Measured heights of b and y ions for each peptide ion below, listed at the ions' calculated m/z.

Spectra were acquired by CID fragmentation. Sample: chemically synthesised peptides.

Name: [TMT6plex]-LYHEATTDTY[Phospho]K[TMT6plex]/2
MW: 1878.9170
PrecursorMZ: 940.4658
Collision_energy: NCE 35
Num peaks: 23
343.2543 19 b1
376.2757 16 y1
472.7556 2 b6^2+
506.3176 35 b2
580.7929 1 b8^2+
619.3054 9 y2
643.3765 34 b3
687.8106 6 y9^2+
720.3531 100 y3
769.3423 8 y10^2+
772.4191 52 b4
835.3800 19 y4
843.4562 33 b5
944.5039 2 b6
1037.4753 25 y6
1045.5516 6 b7
1108.5125 38 y7
1160.5785 85 b8
1237.5551 8 y8
1261.6262 3 b9
1374.6140 23 y9
1504.6559 5 b10
1537.6774 14 y10

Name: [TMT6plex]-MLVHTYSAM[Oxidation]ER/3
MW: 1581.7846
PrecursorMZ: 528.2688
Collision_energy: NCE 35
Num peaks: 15
175.1190 4 y1
355.7147 32 b4^2+
406.2385 56 b5^2+
451.1969 4 y3
474.2948 16 b2
487.7702 12 b6^2+
505.7216 8 y8^2+
522.2341 100 y4
573.3632 64 b3
609.2661 44 y5
640.3224 4 b9^2+
704.8438 16 b10^2+
710.4221 16 b4
772.3294 36 y6
873.3771 32 y7

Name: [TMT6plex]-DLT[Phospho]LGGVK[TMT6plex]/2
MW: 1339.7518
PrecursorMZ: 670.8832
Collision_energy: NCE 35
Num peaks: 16
345.1971 22 b1
376.2757 49 y1
442.2462 1 y6^2+
458.2812 17 b2
475.3441 10 y2
498.7882 3 y7^2+
532.3656 17 y3
589.3871 57 y4
639.2952 46 b3
702.4711 100 y5
752.3793 7 b4
809.4008 9 b5
866.4222 7 b6
883.4852 5 y6
965.4906 18 b7
996.5692 10 y7

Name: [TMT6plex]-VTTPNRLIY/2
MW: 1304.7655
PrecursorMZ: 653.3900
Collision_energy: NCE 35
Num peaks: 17
295.1652 2 y2
329.2386 25 b1
430.2863 12 b2
449.7690 65 b6^2+
489.2744 5 y8^2+
506.3111 49 b7^2+
531.3340 40 b3
562.8531 100 b8^2+
564.3504 4 y4
678.3933 1 y5
742.4297 7 b5
775.4461 26 y6
876.4938 15 y7
898.5308 1 b6
977.5414 70 y8
1011.6149 3 b7
1124.6989 2 b8

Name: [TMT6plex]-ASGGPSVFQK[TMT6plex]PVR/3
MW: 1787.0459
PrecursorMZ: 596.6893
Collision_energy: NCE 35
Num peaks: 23
175.1190 5 y1
301.2073 6 b1
364.7527 6 y4^2+
371.2401 22 y3
388.2393 5 b2
428.7820 4 y5^2+
445.2608 5 b3
502.2823 30 b4
551.8503 5 y7^2+
643.8928 9 y9^2+
672.4035 7 y10^2+
686.3671 18 b6
700.9142 12 y11^2+
709.4138 100 b10^2+
728.4980 9 y4
744.4302 29 y12^2+
757.9402 9 b11^2+
785.4355 21 b7
807.4744 71 b12^2+
856.5566 7 y5
932.5039 5 b8
1003.6250 10 y6
1060.5625 5 b9

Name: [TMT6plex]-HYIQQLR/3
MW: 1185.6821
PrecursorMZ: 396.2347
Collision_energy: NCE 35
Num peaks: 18
175.1190 11 y1
184.1182 2 b1^2+
265.6499 16 b2^2+
272.6637 4 y4^2+
288.2030 9 y2
322.1919 23 b3^2+
329.2057 8 y5^2+
367.2291 42 b1
386.2212 24 b4^2+
410.7374 5 y6^2+
416.2616 26 y3
450.2505 8 b5^2+
506.7925 3 b6^2+
530.2924 53 b2
544.3202 100 y4
643.3765 12 b3
657.4042 8 y5
771.4351 1 b4

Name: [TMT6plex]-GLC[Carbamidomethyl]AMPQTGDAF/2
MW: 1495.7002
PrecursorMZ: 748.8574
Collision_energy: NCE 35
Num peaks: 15
237.1234 1 y2
400.2757 2 b2
510.2195 5 y5
560.3064 4 b3
631.3435 19 b4
638.2780 2 y6
762.3840 100 b5
859.4368 1 b6
866.3713 6 y8
937.4084 2 y9
987.4953 13 b7
1088.5430 5 b8
1097.4391 2 y10
1145.5645 2 b9
1260.5914 4 b10

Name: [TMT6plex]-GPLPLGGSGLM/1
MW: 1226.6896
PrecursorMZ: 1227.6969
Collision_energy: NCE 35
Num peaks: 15
384.2444 3 b2
464.2173 5 y5
497.3285 52 b3
521.2388 2 y6
594.3813 5 b4
634.3229 2 y7
707.4653 43 b5
731.3756 35 y8
764.4868 28 b6
821.5082 24 b7
844.4597 2 y9
908.5403 32 b8
941.5125 16 y10
965.5618 54 b9
1078.6458 100 b10

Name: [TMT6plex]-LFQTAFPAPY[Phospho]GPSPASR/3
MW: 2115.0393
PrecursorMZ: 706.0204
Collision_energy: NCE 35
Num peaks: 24
343.2543 2 b1
430.2408 3 y4
457.6920 2 y8^2+
490.3227 4 b2
506.2184 100 y9^2+
541.7369 1 y10^2+
590.2634 58 y11^2+
614.3256 4 y6
618.3813 3 b3
663.7975 17 y12^2+
671.3471 6 y7
699.3161 2 y13^2+
719.4290 2 b4
749.8400 1 y14^2+
790.4661 25 b5
813.8693 2 y15^2+
887.4034 2 y16^2+
914.3768 2 y8
937.5345 50 b6
1011.4296 31 y9
1034.5873 1 b7
1082.4667 3 y10
1105.6244 38 b8
1179.5194 10 y11

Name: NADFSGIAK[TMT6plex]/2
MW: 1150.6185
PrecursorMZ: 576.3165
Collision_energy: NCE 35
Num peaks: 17
186.0873 4 b2
301.1143 5 b3
376.2757 40 y1
426.2631 2 y6^2+
447.3128 100 y2
448.1827 37 b4
483.7765 2 y7^2+
519.2951 3 y8^2+
535.2147 14 b5
560.3969 12 y3
592.2361 5 b6
617.4184 28 y4
704.4504 30 y5
705.3203 60 b7
776.3574 15 b8
851.5188 11 y6
966.5458 6 y7

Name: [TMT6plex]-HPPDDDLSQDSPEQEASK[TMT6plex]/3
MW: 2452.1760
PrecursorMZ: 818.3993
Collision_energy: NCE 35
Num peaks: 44
338.6844 3 b4^2+
367.2291 33 b1
376.2757 24 y1
396.2267 8 y5^2+
453.7114 22 b6^2+
463.3078 50 y2
464.2819 10 b2
509.2744 43 y7^2+
510.2534 22 b7^2+
534.3448 71 y3
552.7903 17 y8^2+
553.7694 11 b8^2+
610.3038 4 y9^2+
617.7987 18 b9^2+
663.3875 56 y4
674.3331 6 y10^2+
675.3122 100 b10^2+
676.3616 22 b4
717.8491 9 y11^2+
718.8282 83 b11^2+
767.3546 9 b12^2+
774.3912 19 y12^2+
791.3885 42 b5
831.8759 21 b13^2+
889.4181 3 y14^2+
895.9052 50 b14^2+
906.4155 14 b6
920.4886 10 y6
946.9316 5 y15^2+
960.4265 82 b15^2+
995.9450 58 b16^2+
1017.5414 73 y7
1019.4995 27 b7
1039.4611 41 b17^2+
1043.9844 44 y17^2+
1104.5735 32 y8
1106.5316 12 b8
1219.6003 13 y9
1234.5901 12 b9
1347.6589 2 y10
1349.6171 16 b10
1434.6910 2 y11
1436.6492 21 b11
1662.7445 2 b13

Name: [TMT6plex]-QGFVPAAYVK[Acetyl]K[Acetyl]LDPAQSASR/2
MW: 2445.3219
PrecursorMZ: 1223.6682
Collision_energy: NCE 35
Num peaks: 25
358.2288 2 b1
415.2502 5 b2
420.2201 1 y4
548.2787 1 y5
562.3187 25 b3
661.3871 28 b4
716.3686 100 y7
829.4769 4 b6
831.3955 6 y8
900.5141 5 b7
944.4796 4 y9
1063.5774 5 b8
1114.5851 5 y10
1136.6124 1 b19^2+
1162.6458 6 b9
1284.6907 5 y11
1332.7513 4 b10
1383.7590 3 y12
1502.8568 4 b11
1546.8224 3 y13
1615.9409 2 b12
1617.8595 7 y14
1730.9679 18 b13
1785.9493 11 y16
1885.0178 1 y17

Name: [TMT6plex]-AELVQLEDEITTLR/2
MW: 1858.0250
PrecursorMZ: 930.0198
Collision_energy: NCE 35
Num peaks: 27
288.2030 2 y2
301.2073 11 b1
389.2507 3 y3
430.2499 56 b2
490.2984 9 y4
543.3340 57 b3
603.3824 30 y5
642.4024 61 b4
658.8564 3 y11^2+
715.3985 5 y12^2+
732.4250 100 y6
770.4610 57 b5
847.4520 35 y7
883.5450 34 b6
976.4946 28 y8
1012.5876 34 b7
1089.5786 38 y9
1127.6146 83 b8
1217.6372 44 y10
1256.6571 33 b9
1316.7056 44 y11
1369.7412 15 b10
1429.7897 32 y12
1470.7889 10 b11
1558.8323 23 y13
1571.8365 2 b12
1684.9207 5 b13

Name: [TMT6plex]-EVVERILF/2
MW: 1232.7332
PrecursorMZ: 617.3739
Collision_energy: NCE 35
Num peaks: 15
279.1703 6 y2
359.2128 27 b1
421.7503 96 b5^2+
458.2812 25 b2
478.2923 38 b6^2+
534.8344 100 b7^2+
548.3555 32 y4
557.3496 43 b3
677.3981 7 y5
686.3922 39 b4
776.4665 18 y6
842.4933 2 b5
875.5349 35 y7
955.5774 3 b6
1068.6615 1 b7